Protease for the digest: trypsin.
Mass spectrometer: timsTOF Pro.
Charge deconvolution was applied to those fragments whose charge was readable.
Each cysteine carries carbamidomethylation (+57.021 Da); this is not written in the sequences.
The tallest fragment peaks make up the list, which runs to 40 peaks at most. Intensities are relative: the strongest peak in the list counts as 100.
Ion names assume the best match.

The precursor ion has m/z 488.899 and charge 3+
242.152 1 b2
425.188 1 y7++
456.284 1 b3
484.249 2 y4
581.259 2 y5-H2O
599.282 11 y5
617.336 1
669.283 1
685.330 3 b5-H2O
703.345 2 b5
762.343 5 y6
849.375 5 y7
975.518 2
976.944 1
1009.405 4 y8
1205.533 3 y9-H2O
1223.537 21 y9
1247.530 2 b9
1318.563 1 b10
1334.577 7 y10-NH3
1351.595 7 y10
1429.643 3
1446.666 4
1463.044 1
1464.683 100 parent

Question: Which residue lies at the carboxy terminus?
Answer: The residue is lysine (K).

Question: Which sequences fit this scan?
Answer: LQK(hib)CSYDEHAK (good, 90%)

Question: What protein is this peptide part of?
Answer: Albumin (Alb, P07724), residues 55 to 65.